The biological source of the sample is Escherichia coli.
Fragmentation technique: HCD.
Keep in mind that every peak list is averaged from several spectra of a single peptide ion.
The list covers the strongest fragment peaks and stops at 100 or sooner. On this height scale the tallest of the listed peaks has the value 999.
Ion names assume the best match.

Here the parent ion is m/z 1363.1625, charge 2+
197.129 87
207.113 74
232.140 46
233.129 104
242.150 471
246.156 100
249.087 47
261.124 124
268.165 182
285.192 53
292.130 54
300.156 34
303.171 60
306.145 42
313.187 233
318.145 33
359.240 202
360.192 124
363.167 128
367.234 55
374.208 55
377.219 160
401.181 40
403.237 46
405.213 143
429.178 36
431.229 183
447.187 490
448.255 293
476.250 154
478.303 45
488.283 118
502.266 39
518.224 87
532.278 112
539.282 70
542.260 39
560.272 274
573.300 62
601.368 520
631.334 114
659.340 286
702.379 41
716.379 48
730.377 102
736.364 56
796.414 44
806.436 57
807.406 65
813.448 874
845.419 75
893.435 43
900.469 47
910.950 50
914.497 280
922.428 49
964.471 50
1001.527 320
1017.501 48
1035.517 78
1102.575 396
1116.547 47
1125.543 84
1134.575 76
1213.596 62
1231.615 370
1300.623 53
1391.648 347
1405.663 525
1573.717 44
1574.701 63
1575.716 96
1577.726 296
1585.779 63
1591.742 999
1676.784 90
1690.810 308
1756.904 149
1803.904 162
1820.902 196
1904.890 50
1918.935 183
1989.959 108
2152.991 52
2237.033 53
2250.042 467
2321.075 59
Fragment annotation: y2 (246.156), y3 (359.240), y4 (488.283), y5 (601.368), y7 (813.448), y8 (914.497), y9 (1001.527), y10 (1102.575), y11 (1231.615), y12 (1405.663), y13 (1591.742), y14 (1690.810), y15 (1803.904), y16 (1918.935), y17 (1989.959), y19^2+ (1125.543), b3 (242.150), b4 (405.213), b5 (476.250), b6 (573.300), b7 (736.364), b8 (807.406), b9 (922.428), b10 (1035.517), b11 (1134.575), y7-NH3 (796.414), y11-H2O (1213.596), y13-H2O (1573.717), y13-NH3 (1574.701), b10-H2O (1017.501), a4 (377.219), a5 (448.255), int(PY-CO) (233.129), int(PY) (261.124), int(ADL) (300.156), int(AYA) (306.145), int(PYAD) (447.187), int(PYADL) (560.272), int(PYADLV) (659.340), y13-NH3 isotope (1575.716)
Top hit: GLAYAPYADLVWC[Propionamide]ETSTPDLELAR
Assignment confidence: confident
Modifications: propionamide on C13
Monoisotopic mass: 2724.3105 Da
Taxon: Escherichia coli
Order taken from the database: G1-A3, P18-D19, A23-R24